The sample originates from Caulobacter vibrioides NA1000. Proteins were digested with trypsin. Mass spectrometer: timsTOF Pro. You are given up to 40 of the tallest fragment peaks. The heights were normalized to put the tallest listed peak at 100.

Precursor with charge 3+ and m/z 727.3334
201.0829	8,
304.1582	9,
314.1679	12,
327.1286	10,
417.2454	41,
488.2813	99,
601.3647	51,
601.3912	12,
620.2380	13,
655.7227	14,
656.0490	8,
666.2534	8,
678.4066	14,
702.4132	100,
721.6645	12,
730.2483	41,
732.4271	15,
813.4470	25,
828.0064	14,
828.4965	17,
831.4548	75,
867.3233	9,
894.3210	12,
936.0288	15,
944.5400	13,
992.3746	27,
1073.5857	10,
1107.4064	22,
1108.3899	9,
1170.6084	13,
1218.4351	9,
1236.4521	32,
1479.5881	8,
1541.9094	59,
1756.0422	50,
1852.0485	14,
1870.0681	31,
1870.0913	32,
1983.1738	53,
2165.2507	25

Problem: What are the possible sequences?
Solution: {"YYGGC[Carbamidomethyl]EYVDEIETIAIER": "near certain"}

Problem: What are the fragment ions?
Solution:
304.16	y(2)
417.25	y(3)
488.28	y(4)
601.36	y(5)
702.41	y(6)
831.45	y(7)
944.54	y(8)
1073.59	y(9)
730.25	b(6)
992.37	b(8)
1107.41	b(9)
1236.45	b(10)
813.45	y(7)-18
1218.44	b(10)-18
314.17	int(AIE)

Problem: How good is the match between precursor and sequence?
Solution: The m/z should be 727.3333 in theory, so the error is +0.2 ppm.

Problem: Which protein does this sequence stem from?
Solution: Serine hydroxymethyltransferase (glyA, Q9A8J6), residues 71 to 88.

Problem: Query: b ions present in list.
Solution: b6, b8, b9 and b10.